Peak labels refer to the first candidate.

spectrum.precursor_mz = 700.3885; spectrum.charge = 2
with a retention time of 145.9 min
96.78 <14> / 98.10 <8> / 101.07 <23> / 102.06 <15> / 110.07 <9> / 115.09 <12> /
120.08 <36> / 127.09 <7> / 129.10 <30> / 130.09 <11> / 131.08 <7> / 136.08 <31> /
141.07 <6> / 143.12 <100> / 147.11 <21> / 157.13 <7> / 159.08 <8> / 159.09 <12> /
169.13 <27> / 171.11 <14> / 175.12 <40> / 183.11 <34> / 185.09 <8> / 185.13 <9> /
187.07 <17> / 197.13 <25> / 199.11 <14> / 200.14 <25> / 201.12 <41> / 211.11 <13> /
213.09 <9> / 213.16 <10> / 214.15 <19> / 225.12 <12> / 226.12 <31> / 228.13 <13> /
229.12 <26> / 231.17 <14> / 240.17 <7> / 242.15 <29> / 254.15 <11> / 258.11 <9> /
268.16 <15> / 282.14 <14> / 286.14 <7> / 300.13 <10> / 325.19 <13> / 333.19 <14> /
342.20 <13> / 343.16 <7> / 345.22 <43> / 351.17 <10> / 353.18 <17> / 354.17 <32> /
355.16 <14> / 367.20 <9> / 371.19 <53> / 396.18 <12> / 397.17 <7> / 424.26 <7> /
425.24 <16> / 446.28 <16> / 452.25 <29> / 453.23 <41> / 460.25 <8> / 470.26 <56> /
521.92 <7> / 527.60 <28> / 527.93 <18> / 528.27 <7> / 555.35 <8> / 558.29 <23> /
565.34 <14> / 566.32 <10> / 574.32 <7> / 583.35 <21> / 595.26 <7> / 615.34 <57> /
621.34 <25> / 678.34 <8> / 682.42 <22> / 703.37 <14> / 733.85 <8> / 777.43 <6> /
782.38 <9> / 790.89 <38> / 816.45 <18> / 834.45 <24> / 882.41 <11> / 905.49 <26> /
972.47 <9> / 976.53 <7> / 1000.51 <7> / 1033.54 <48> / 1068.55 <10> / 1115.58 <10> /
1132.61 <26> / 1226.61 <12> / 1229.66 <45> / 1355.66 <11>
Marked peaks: a1 = 143.12 | y12++ = 615.34 | y10 = 1033.54 | y12 = 1229.66 | y1 = 175.12 | F immonium = 120.08 | y8 = 905.49 | y11 = 1132.61 | y7 = 834.45 | Q immonium = 101.07 | y11-NH3++ = 558.29 | b2 = 268.16 | E immonium = 102.06 | b1 = 171.11 | VGA internal = 228.13 | PVGA internal = 325.19 | PVG internal = 254.15 | y11-NH3 = 1115.58 | b6 = 566.32 | b4 = 424.26 | a2 = 240.17 | y9 = 976.53 | y6 = 777.43
Putative peptide: (+57.02)-IPVGAAGFEQVVR
P(correct): 0.85
Modified residues: carbamidomethylation on the N-terminus; Formula: C63H102N18O18; Calculated monoisotopic mass: 1398.7619 Da; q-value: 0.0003; Observed mass: 1398.762 Da; Order taken from the database: F8-V12

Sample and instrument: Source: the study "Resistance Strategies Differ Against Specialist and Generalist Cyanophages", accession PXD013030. Proteins were subjected to digestion with trypsin. Recorded with HCD fragmentation (instrument: Q Exactive).